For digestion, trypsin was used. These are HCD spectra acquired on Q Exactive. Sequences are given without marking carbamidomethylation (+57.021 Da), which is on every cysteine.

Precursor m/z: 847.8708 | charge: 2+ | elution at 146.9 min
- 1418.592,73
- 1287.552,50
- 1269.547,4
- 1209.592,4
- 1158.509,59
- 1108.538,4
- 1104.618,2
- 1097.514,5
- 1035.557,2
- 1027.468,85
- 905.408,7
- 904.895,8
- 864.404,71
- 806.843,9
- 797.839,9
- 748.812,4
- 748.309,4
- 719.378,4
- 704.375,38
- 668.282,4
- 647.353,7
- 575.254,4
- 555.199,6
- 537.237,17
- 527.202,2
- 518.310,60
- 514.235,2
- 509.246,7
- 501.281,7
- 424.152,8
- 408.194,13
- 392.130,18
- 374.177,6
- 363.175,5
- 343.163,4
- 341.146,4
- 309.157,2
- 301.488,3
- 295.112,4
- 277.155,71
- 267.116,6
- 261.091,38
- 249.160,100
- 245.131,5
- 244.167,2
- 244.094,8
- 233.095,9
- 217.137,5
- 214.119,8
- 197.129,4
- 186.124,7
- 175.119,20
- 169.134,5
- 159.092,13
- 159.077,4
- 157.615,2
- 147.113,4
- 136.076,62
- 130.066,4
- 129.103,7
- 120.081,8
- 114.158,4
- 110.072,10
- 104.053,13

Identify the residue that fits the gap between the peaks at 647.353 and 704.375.
The gap is 57.022, which matches glycine (G), residue mass 57.021.

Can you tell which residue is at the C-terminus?
Arginine, symbol R.

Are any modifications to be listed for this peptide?
No.

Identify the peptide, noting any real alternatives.
YIMEMYCGEPFVR
Certainty: near certain, 99%

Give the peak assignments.
104.053: immonium M; 120.081: immonium F; 136.076: immonium Y; 175.119: y1; 217.137: internal IM-CO; 233.095: internal ME-CO; 245.131: internal IM; 249.160: a2; 261.091: internal ME; 267.116: internal MY-CO; 277.155: b2; 295.112: internal MY; 374.177: internal IME; 392.130: internal MEM; 408.194: b3; 424.152: internal EMY; 501.281: y4-NH3; 509.246: a4; 514.235: y8^2+; 518.310: y4; 537.237: b4; 555.199: internal MEMY; 647.353: y5; 668.282: b5; 704.375: y6; 864.404: y7; 1027.468: y8; 1158.509: y9; 1269.547: y10-H2O; 1287.552: y10; 1418.592: y11

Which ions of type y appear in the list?
y1, y4, y5, y6, y7, y8, y9, y10 and y11.

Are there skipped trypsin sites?
None were missed.